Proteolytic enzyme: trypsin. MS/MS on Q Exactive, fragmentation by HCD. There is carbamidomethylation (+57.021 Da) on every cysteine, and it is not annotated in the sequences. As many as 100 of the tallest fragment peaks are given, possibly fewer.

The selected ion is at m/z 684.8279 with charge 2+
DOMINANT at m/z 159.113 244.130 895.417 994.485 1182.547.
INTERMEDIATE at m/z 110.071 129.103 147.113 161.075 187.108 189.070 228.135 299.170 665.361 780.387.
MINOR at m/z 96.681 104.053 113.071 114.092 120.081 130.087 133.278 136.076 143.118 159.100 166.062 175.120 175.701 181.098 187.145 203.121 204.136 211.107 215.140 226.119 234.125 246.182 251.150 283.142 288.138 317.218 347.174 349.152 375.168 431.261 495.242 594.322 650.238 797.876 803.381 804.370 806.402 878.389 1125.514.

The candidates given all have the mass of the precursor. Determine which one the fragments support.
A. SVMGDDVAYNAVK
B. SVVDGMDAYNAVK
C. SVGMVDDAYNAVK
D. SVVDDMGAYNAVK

Answer: C
Ion types: b and y; matched: 10 for A, 9 for B, 14 for C and 8 for D.

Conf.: 0.99
Assignments:
mz,ion
104.053,imm M
129.103,y1-18
130.087,y1-17
136.076,imm Y
147.113,y1
159.113,a2
161.075,int GM-28
187.108,b2
189.070,int GM
226.119,b3-18
244.130,b3
246.182,y2
288.138,int VGM
317.218,y3
347.174,a4
349.152,int AYN
375.168,b4
431.261,y4
594.322,y5
665.361,y6
780.387,y7
878.389,y8-17
895.417,y8
994.485,y9
1125.514,y10
1182.547,y11